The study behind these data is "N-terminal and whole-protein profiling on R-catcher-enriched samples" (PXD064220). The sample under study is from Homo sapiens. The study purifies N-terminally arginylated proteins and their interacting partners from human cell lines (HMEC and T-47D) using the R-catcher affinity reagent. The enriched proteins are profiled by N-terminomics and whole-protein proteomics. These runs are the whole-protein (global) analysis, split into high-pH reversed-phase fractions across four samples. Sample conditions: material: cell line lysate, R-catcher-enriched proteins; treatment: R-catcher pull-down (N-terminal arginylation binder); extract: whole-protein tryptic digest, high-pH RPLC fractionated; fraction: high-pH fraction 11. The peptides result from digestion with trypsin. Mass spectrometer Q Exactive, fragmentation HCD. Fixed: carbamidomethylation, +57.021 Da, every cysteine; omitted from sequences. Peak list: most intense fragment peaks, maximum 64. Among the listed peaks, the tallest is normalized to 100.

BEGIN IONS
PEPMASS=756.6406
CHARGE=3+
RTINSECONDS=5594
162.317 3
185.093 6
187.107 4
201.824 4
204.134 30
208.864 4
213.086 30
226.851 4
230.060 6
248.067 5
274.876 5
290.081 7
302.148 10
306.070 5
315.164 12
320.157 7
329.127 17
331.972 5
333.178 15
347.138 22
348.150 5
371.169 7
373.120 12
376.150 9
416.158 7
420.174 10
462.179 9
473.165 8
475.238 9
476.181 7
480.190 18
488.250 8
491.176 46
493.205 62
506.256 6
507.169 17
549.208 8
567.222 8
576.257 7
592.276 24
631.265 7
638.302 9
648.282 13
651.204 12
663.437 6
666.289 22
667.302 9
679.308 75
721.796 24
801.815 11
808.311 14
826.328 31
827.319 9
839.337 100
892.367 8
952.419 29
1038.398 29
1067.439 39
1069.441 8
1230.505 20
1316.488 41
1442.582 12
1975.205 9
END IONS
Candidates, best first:
  (fo)-YKCSVCPDYDLCSVCEGK | probable, 85%
Formula: C93H142N24O34S4; Calculated monoisotopic mass: 2266.9003 Da; Mass error: -0.2 ppm; Bonds covered: 14 of 17; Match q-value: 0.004; Protein match: Sequestosome-1 (SQSTM1, Q13501); Residues: 140-157; Organism: Homo sapiens; Order taken from the database: Y1-K2, P7-D8, G17-K18
What each peak is: int(PD-CO) 185.093 | y(2)-NH3 187.107 | y(2) 204.134 | int(PD) 213.086 | int(CS-H2O) 230.060 | int(CS) 248.067 | int(CE) 290.081 | b(2)-H2O 302.148 | y(3)-H2O 315.164 | b(2) 320.157 | int(CSV-H2O) 329.127 | y(3) 333.178 | int(CSV) 347.138 | int(CPD) 373.120 | int(PDY) 376.150 | y(7)(2+) 420.174 | b(3)-H2O 462.179 | y(4)-NH3 476.181 | b(3) 480.190 | int(PDYD) 491.176 | y(4) 493.205 | int(CSVC) 507.169 | b(4)-H2O 549.208 | b(4) 567.222 | y(5) 592.276 | b(5)-H2O 648.282 | b(5) 666.289 | y(6) 679.308 | y(12)(2+) 721.796 | y(13)(2+) 801.815 | b(6)-H2O 808.311 | b(6) 826.328 | y(7) 839.337 | y(8) 952.419 | b(8) 1038.398 | y(9) 1067.439 | y(10) 1230.505 | b(10) 1316.488 | y(12) 1442.582